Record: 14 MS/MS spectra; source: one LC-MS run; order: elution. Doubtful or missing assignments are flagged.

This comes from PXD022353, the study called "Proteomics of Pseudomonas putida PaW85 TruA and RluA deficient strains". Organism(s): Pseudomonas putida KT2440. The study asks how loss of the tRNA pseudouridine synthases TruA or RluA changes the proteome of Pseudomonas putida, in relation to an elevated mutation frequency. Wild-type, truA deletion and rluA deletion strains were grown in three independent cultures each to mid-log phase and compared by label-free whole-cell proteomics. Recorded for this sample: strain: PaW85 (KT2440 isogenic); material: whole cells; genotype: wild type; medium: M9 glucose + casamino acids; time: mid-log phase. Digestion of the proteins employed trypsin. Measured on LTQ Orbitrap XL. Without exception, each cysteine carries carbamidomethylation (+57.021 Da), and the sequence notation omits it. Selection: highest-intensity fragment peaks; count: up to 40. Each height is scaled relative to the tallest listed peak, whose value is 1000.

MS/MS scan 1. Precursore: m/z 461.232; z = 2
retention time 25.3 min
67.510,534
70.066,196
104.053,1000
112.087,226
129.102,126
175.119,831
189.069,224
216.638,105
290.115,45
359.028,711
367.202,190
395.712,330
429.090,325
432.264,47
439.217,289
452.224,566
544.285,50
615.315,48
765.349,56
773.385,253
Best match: MGTAETRR
Probability correct: 90%
Modified residues: none
Intensity explained: 62%
Bond coverage: 5 of 7
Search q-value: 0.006
From protein: Glutarate-semialdehyde dehydrogenase (davD, Q88RC0)
Peaks accounted for: 104.053 (immonium M) | 175.119 (y1+) | 452.224 (precursor-H2O++) | 395.712 (y7++) | 773.385 (y7-NH3+) | 112.087 (immonium R-NH3) | 189.069 (b2+) | 367.202 (y6++) | 544.285 (y4-NH3+) | 615.315 (y5-NH3+) | 432.264 (y3+) | 290.115 (b3+)

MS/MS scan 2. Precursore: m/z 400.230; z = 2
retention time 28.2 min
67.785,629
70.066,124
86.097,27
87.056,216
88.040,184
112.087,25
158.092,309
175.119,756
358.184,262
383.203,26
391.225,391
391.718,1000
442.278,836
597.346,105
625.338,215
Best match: NSRPGIR
Probability correct: 25%
Peaks accounted for: 391.718 (precursor-NH3++) | 442.278 (y4+) | 175.119 (y1+) | 391.225 (precursor-H2O++) | 158.092 (y1-NH3+) | 358.184 (b3+) | 87.056 (a1+) | 625.338 (b6+) | 70.066 (immonium P) | 597.346 (a6+) | 86.097 (immonium L/I) | 112.087 (immonium R-NH3)

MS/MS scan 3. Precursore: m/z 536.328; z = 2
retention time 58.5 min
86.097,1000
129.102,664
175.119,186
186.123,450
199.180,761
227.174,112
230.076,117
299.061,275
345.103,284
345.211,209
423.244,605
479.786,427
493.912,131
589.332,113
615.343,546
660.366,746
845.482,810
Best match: LLGKAETIAR
Probability correct: 85%
Modified residues: none
Intensity explained: 70%
Bond coverage: 5 of 9
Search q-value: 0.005
From protein: aldehyde dehydrogenase (NAD(+)) (amaB, Q88CC3)
Peaks accounted for: 86.097 (immonium L/I) | 845.482 (y8+) | 199.180 (a2+) | 660.366 (y6+) | 423.244 (y8++) | 186.123 (internal-GK) | 479.786 (y9++) | 175.119 (y1+) | 589.332 (y5+) | 227.174 (b2+)

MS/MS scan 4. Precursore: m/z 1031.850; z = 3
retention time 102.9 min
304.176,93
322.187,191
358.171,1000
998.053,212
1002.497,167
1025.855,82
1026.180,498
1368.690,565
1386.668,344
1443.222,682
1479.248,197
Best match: HAISTVVPARPVRLPSPTDSEHGDSEPGNA
Probability correct: 60%
Peaks accounted for: 358.171 (y4+) | 1443.222 (y28++) | 1368.690 (b26++) | 1026.180 (precursor-NH3+++) | 1386.668 (y27++) | 998.053 (b19++) | 322.187 (b3+) | 304.176 (b3-H2O+) | 1025.855 (precursor-H2O+++)

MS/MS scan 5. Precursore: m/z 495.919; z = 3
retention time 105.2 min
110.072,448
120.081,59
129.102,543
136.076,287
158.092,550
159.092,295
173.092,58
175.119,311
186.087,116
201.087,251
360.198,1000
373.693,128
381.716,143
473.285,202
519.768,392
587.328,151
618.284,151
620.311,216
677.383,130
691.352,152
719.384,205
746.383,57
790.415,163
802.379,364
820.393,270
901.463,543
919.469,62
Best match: NAYVHGAWNLGQR
Probability correct: 90%
Modified residues: none
Intensity explained: 59%
Bond coverage: 7 of 12
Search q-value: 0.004
From protein: MAE-28990/MAE-18760-like HEPN domain-containing protein (PP_5620, A0A140FWH2)
Peaks accounted for: 360.198 (y3+) | 158.092 (a2+) | 901.463 (y8+) | 110.072 (immonium H) | 519.768 (y9++) | 175.119 (y1+) | 159.092 (immonium W) | 136.076 (immonium Y) | 473.285 (y4+) | 587.328 (y5+) | 186.087 (b2+)

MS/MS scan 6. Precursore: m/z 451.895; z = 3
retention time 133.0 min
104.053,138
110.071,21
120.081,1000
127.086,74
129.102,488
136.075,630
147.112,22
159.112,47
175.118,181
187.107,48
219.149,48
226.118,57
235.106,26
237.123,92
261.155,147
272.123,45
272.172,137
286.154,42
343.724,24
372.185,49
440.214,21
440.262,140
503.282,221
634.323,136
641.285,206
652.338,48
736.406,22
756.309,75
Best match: VSVAEAYMLENK
Probability correct: 90%
Modified residues: none
Intensity explained: 47%
Bond coverage: 5 of 11
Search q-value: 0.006
From protein: Arabinose 5-phosphate isomerase (PP_1806, Q88LX1)
Peaks accounted for: 136.075 (immonium Y) | 129.102 (y1-H2O+) | 503.282 (y4+) | 261.155 (y2+) | 104.053 (immonium M) | 634.323 (y5+) | 372.185 (y3-H2O+) | 187.107 (b2+) | 159.112 (a2+) | 272.123 (internal-AEA) | 147.112 (y1+)

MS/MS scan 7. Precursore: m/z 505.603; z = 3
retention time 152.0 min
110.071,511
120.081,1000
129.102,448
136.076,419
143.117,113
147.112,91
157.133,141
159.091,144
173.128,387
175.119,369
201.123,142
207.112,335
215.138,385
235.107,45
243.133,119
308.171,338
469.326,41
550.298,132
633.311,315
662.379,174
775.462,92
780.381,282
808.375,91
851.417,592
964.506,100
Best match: no reliable match

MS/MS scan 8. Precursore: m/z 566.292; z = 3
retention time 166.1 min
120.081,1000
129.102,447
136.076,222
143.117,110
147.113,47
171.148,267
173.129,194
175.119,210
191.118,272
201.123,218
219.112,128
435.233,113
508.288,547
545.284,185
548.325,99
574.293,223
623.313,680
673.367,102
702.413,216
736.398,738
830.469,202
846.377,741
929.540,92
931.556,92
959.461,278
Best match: no confident match

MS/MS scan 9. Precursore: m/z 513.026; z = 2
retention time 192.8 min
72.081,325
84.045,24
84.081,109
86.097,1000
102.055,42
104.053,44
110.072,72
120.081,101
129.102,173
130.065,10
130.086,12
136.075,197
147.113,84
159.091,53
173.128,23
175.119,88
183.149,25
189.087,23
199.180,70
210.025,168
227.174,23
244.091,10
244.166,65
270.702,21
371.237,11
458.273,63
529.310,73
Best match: none found

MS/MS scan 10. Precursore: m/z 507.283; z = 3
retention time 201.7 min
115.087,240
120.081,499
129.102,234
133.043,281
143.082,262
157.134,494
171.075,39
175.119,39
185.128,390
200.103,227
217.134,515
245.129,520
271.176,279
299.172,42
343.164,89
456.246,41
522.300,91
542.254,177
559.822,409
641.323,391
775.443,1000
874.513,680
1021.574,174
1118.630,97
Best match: unknown

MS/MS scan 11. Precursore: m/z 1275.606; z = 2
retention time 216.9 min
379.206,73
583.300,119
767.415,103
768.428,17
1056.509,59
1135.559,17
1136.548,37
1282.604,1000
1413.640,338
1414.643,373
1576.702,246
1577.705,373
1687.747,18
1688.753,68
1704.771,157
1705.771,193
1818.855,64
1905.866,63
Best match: not identified
Some peaks fit a peptide that may have been co-isolated: LTLNDSSLQYMPESSDALGFGFR (2+), giving 379.206 (y3+) | 583.300 (y5+) | 767.415 (y7+) | 1056.509 (y10+) | 1135.559 (b10+) | 1282.604 (y12+) | 1413.640 (y13+) | 1576.702 (y14+) | 1704.771 (y15+)

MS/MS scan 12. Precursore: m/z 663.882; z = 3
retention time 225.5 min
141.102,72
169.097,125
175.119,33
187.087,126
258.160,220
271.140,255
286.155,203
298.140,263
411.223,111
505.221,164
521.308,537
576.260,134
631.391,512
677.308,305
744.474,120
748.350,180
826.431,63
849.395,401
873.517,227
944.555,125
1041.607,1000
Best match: no peptide assigned

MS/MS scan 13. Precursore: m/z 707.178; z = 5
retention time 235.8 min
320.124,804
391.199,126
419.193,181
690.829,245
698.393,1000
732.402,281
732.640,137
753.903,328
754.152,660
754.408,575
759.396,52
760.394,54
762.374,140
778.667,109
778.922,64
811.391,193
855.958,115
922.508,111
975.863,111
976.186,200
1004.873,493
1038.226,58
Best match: unknown

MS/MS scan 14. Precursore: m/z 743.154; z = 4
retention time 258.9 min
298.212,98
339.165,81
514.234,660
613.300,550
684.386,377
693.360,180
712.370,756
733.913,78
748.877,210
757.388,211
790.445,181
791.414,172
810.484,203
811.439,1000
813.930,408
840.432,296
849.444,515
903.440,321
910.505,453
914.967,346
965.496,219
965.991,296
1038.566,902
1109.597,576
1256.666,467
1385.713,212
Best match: no confident match